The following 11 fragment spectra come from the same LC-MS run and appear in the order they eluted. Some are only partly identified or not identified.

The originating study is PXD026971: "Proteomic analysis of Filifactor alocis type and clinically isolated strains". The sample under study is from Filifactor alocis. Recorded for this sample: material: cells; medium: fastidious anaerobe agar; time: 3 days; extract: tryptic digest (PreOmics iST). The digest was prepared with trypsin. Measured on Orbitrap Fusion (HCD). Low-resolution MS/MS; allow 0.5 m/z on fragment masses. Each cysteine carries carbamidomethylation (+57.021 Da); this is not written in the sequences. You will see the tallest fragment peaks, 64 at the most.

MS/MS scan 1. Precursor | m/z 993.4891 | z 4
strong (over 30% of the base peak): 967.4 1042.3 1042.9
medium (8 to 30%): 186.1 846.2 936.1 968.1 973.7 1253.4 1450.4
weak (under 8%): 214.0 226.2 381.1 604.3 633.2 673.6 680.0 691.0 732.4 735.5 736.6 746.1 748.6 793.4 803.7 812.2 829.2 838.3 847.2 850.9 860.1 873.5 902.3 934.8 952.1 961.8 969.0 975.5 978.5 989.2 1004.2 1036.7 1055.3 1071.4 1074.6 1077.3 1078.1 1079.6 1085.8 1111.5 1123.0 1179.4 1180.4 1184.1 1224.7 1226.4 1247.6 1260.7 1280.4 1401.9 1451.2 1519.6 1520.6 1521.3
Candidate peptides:
- NVSSDTNQPQPPQPTPKPTPNPKPQDGPTEQTGQFSK at M+1, high, 90%
Ion assignments:
381.1,y3+
1179.4,y11+
1519.6,y14+
978.5,y18++
1401.9,y26++
1450.4,y27++
967.4,y27+++
1042.3,y29+++
214.0,b2+
604.3,b6+
846.2,b8+
1071.4,b10+
829.2,b8-NH3+
186.1,a2+
847.2,b8+ M+1
1520.6,y14+ M+1

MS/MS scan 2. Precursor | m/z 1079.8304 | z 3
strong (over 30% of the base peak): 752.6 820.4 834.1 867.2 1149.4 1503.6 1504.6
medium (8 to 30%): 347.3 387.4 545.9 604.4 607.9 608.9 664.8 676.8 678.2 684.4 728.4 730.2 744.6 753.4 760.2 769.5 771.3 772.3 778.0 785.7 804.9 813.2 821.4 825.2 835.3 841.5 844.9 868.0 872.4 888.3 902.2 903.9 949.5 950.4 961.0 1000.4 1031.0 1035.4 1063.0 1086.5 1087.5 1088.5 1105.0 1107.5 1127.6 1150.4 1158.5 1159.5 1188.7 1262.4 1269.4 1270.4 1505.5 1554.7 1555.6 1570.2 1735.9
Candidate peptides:
- GQHGGQIM[Oxidation]STNSIENYPGSIAEESGESLTAR at M+1, high, 85%
- another sequence or form, very low, 15%
Ion assignments:
820.4,y8+
949.5,y9+
1149.4,y11+
1262.4,y12+
1503.6,y15+
752.6,y15++
834.1,y16++
678.2,b7+
825.2,b8+
607.9,b12++
785.7,b15++
867.2,b16++
1035.4,b20-H2O++
821.4,y8+ M+1
950.4,y9+ M+1
1150.4,y11+ M+1
1504.6,y15+ M+1

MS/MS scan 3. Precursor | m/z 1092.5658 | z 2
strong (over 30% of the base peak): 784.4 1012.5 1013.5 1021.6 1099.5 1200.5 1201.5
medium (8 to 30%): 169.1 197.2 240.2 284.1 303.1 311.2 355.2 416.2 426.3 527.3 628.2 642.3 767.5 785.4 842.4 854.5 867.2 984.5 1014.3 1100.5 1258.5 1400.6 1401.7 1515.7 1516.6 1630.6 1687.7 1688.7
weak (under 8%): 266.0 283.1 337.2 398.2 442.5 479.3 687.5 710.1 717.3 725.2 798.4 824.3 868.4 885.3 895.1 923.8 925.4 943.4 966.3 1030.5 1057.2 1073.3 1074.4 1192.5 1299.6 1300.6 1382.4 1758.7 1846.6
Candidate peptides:
- AAPVSAGDN[Deamidated]TVTSPMPGTILGVK, high, 95%
Ion assignments:
303.1,y3+
416.2,y4+
687.5,y7+
1012.5,y10+
1099.5,y11+
1200.5,y12+
1299.6,y13+
1515.7,y15+
1630.6,y16+
1687.7,y17+
1758.7,y18+
1021.6,y21++
240.2,b3+
426.3,b5+
885.3,b10+
984.5,b11+
479.3,b6-H2O+
867.2,b10-H2O+
966.3,b11-H2O+
311.2,a4+
767.5,y8-NH3+ or b9-NH3+
784.4,y8+ or b9+
1400.6,y14+ or b15+
1013.5,y10+ M+1
1100.5,y11+ M+1
1201.5,y12+ M+1
1300.6,y13+ M+1
1516.6,y15+ M+1
1688.7,y17+ M+1

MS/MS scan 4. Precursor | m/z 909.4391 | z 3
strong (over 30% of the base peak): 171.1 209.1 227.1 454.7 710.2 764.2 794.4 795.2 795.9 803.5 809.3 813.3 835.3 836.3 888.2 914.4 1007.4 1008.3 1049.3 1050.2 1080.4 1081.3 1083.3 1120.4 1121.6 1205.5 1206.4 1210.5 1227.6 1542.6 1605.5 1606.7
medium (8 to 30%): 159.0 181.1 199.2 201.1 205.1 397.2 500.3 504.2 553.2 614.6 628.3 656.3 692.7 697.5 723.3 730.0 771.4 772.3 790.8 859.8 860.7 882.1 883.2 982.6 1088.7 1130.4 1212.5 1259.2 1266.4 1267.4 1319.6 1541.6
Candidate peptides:
- AHEEGADVVVLPELWNTAFHM[Oxidation]SEK at M+1, high, 90%
Ion assignments:
794.4,y6+
1080.4,y9+
1266.4,y10+
803.5,y13++
859.8,y14++
1130.4,y20++
1259.2,y22++
209.1,b2+
710.2,b7+
809.3,b8+
454.7,b9++
1007.4,b10+
504.2,b10++
1120.4,b11+
181.1,a2+
159.0,immonium W
1008.3,b10+ M+1
1121.6,b11+ M+1

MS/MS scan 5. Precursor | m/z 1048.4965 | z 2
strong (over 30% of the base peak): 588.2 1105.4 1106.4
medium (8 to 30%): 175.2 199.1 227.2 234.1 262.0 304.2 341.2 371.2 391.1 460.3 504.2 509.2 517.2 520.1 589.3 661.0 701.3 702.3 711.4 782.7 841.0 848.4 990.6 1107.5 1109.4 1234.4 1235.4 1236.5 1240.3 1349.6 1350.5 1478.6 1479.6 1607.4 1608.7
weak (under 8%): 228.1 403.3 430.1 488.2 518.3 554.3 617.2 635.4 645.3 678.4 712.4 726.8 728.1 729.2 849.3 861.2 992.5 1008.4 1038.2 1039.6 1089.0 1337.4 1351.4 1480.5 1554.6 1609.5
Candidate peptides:
- ILNFEEDEPCFIANVER at M+1, very high, 99%
Ion assignments:
175.2,y1+
304.2,y2+
403.3,y3+
517.2,y4+
588.2,y5+
701.3,y6+
848.4,y7+
1008.4,y8+
1105.4,y9+
1234.4,y10+
1349.6,y11+
1478.6,y12+
1607.4,y13+
227.2,b2+
341.2,b3+
488.2,b4+
617.2,b5+
861.2,b7+
199.1,a2+
460.3,a4+
990.6,b8+ or y8-H2O+
518.3,y4+ M+1
702.3,y6+ M+1
849.3,y7+ M+1
1106.4,y9+ M+1
1235.4,y10+ M+1
1350.5,y11+ M+1
1479.6,y12+ M+1

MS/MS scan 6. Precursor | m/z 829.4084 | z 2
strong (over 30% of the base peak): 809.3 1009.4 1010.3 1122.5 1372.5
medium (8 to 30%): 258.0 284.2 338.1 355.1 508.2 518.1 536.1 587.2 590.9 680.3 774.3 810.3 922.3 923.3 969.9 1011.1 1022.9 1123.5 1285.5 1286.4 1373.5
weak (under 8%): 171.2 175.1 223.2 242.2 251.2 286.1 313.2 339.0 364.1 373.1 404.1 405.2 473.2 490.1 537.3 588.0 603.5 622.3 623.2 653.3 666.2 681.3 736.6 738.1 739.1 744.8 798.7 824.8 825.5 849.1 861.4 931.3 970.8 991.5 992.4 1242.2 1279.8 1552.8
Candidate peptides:
- N[Deamidated]GISYISIENIDYR, very high, 98%
Ion assignments:
175.1,y1+
338.1,y2+
680.3,y5+
809.3,y6+
922.3,y7+
1009.4,y8+
1122.5,y9+
1285.5,y10+
1372.5,y11+
286.1,b3+
373.1,b4+
536.1,b5+
991.5,y8-H2O+
992.4,y8-NH3+
355.1,b4-H2O+
518.1,b5-H2O+
258.0,a3+
508.2,a5+
537.3,b5+ M+1
681.3,y5+ M+1
810.3,y6+ M+1
923.3,y7+ M+1
1010.3,y8+ M+1
1123.5,y9+ M+1
1286.4,y10+ M+1
1373.5,y11+ M+1

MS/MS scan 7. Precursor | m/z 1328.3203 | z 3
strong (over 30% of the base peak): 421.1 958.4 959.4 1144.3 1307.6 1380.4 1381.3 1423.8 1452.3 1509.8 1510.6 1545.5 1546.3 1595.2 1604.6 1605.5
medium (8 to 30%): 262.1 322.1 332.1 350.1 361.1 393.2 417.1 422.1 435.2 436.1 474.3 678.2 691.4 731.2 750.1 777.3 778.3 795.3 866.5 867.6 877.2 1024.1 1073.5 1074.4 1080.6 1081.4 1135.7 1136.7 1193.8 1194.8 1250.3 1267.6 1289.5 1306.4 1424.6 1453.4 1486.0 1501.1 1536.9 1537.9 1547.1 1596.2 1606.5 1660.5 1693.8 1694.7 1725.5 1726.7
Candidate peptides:
- VSYAINM[Oxidation]VAN[Deamidated]GSPYIVQNQALKPFATDDGYTYLSVR, high, 95%
Ion assignments:
361.1,y3+
474.3,y4+
958.4,y8+
1073.5,y9+
1289.5,y11+
1604.6,y14+
1144.3,y20++
1193.8,y21++
1250.3,y22++
1380.4,y24++
1423.8,y25++
1452.3,y26++
1509.8,y27++
1545.5,y28++
1595.2,y29++
1725.5,y31++
350.1,b3+
421.1,b4+
795.3,b7+
332.1,b3-H2O+
777.3,b7-H2O+
778.3,b7-NH3+
322.1,a3+
393.2,a4+
422.1,b4+ M+1
959.4,y8+ M+1
1074.4,y9+ M+1
1605.5,y14+ M+1

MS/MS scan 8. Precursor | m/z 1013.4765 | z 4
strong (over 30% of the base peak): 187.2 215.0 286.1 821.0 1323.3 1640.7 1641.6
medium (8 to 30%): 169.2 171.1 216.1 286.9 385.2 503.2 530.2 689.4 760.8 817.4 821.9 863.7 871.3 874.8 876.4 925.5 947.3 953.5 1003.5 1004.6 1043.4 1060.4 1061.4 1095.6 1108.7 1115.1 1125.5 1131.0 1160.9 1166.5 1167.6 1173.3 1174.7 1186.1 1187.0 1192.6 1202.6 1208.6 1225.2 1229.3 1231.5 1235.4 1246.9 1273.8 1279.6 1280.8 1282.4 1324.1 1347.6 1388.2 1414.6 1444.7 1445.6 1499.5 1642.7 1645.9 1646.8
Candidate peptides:
- TIVDTMVNDGLTDAFNHYHM[Oxidation]GITAENINEQWNITR at M+1, low, 45%
- TIVDTM[Oxidation]VNDGLTDAFNHYHMGITAENINEQWNITR at M+1, low, 45%
These differ only in where the modification sits.
Ion assignments (top candidate):
503.2,y4+
689.4,y5+
817.4,y6+
1060.4,y8+
953.5,y16++
1229.3,y20++
1645.9,y28++
215.0,b2+
530.2,b5+
1004.6,b18++
1231.5,b22++
1282.4,b23++
1043.4,y8-NH3+
187.2,a2+
286.1,a3+

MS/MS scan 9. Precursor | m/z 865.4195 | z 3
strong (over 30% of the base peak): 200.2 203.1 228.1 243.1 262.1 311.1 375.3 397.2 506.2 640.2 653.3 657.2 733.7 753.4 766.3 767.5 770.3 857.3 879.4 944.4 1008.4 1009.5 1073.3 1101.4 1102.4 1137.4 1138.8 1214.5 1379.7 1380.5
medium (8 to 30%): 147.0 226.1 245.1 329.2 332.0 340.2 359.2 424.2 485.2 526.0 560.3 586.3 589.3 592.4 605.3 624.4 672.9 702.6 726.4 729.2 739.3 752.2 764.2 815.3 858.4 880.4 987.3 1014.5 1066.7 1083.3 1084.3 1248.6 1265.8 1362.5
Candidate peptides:
- NLTEQAISDEINQEELLM[Oxidation]MLDK at M+1, high, 95%
Ion assignments:
147.0,y1+
262.1,y2+
375.3,y3+
506.2,y4+
653.3,y5+
766.3,y6+
879.4,y7+
1008.4,y8+
1137.4,y9+
1379.7,y11+
228.1,b2+
586.3,b5+
657.2,b6+
770.3,b7+
857.3,b8+
1101.4,b10+
1214.5,b11+
729.2,b13++
245.1,y2-NH3+
1248.6,y10-NH3+
1362.5,y11-NH3+
311.1,b3-H2O+
752.2,b7-H2O+
200.2,a2+
329.2,b3+ or b6++
858.4,b8+ M+1
880.4,y7+ M+1
1009.5,y8+ M+1
1102.4,b10+ M+1
1380.5,y11+ M+1

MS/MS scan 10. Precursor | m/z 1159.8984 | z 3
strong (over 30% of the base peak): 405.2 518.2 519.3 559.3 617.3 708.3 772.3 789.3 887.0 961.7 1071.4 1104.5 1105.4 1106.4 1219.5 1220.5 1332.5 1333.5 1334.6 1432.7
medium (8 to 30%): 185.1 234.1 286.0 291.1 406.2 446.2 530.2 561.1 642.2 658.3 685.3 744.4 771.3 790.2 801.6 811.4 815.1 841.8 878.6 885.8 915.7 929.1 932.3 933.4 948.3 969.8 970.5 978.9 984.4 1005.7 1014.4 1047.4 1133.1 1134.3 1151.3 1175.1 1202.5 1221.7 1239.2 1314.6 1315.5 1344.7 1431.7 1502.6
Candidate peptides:
- LGAFGLTEPNAGTDAAGQTTTAVLDGDEWVLNGSK at M+1, high, 85%
- another sequence or form, very low, 15%
Ion assignments:
234.1,y2+
291.1,y3+
405.2,y4+
518.2,y5+
617.3,y6+
932.3,y8+
1047.4,y9+
1104.5,y10+
1219.5,y11+
1332.5,y12+
1431.7,y13+
1502.6,y14+
1175.1,y23++
1239.2,y25++
446.2,b5+
559.3,b6+
789.3,b8+
1071.4,b11+
708.3,b15++
772.3,b17++
887.0,b19++
1202.5,y11-NH3+
1314.6,y12-H2O+
1315.5,y12-NH3+
771.3,b8-H2O+
978.9,b21-H2O++
1014.4,b22-H2O++
1344.7,b14+ or y27++
790.2,b8+ M+1

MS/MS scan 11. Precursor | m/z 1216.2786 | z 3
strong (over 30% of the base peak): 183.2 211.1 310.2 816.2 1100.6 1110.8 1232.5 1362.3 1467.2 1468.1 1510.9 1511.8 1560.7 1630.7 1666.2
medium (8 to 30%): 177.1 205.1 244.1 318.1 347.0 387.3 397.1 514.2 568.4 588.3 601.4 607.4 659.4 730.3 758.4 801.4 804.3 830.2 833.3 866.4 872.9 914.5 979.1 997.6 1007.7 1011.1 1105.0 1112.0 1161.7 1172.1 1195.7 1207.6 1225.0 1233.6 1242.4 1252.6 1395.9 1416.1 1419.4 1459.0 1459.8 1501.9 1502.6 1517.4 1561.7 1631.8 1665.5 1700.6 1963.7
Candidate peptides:
- GFIPIVSPIGSDGQGNSYNIN[Deamidated]GDTAAGELAAALKAEK, high, 90%
Ion assignments:
347.0,y3+
588.3,y5+
659.4,y6+
730.3,y7+
801.4,y8+
914.5,y9+
1100.6,y11+
1242.4,y13+
758.4,y16++
1630.7,y17+
872.9,y18++
1011.1,y20++
1232.5,y25++
1362.3,y28++
1467.2,y30++
1510.9,y31++
1007.7,y31+++
1560.7,y32++
1665.5,y34++
1110.8,y34+++
205.1,b2+
318.1,b3+
397.1,b4-H2O+
177.1,a2+
1511.8,a16+
816.2,y17++ or y25-H2O+++
1631.8,y17+ M+1